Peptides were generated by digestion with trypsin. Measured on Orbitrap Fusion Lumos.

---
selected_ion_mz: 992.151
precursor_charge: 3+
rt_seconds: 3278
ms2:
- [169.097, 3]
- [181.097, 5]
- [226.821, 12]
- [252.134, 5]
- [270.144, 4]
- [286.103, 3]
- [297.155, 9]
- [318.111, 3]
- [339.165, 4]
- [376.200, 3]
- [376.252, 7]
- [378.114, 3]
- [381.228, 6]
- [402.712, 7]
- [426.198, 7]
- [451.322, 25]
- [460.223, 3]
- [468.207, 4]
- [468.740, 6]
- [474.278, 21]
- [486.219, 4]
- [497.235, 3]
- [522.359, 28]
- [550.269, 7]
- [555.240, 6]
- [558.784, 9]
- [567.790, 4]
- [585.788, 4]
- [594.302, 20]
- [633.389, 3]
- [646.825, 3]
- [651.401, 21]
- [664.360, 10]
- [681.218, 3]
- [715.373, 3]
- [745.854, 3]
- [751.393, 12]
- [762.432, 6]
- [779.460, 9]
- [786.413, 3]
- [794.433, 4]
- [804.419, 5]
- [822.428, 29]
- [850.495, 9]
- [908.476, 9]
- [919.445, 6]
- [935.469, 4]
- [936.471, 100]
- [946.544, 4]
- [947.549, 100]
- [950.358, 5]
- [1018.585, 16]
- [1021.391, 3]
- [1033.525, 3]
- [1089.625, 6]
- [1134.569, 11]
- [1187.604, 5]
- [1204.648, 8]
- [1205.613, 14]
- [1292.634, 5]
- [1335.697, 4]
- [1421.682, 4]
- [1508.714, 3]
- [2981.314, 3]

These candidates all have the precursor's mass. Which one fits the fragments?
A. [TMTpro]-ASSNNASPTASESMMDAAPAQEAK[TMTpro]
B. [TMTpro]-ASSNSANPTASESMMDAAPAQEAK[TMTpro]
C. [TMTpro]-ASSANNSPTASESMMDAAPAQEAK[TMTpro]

Answer: B
The matched b and y ions number 20 for A, 22 for B and 19 for C.

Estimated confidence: almost certain
Matched peaks:
m/z 451.322: y1+
m/z 522.359: y2+
m/z 651.401: y3+
m/z 779.460: y4+
m/z 850.495: y5+
m/z 947.549: y6+
m/z 474.278: y6++
m/z 1018.585: y7+
m/z 1089.625: y8+
m/z 1204.648: y9+
m/z 1335.697: y10+
m/z 376.252: b1+
m/z 664.360: b4+
m/z 751.393: b5+
m/z 822.428: b6+
m/z 936.471: b7+
m/z 1033.525: b8+
m/z 1134.569: b9+
m/z 1205.613: b10+
m/z 1292.634: b11+
m/z 1421.682: b12+
m/z 1508.714: b13+
m/z 633.389: y3-H2O+
m/z 762.432: y4-NH3+
m/z 381.228: y4-H2O++
m/z 804.419: b6-H2O+
m/z 919.445: b7-NH3+
m/z 1187.604: b10-H2O+
m/z 794.433: a6+
m/z 908.476: a7+
m/z 169.097: internal-AP
m/z 252.134: internal-PTA-H2O
m/z 270.144: internal-PTA
m/z 297.155: internal-PAQ
m/z 318.111: internal-MDA
m/z 378.114: internal-MMD
m/z 426.198: internal-PAQE
m/z 486.219: internal-PTASE
m/z 497.235: internal-PAQEA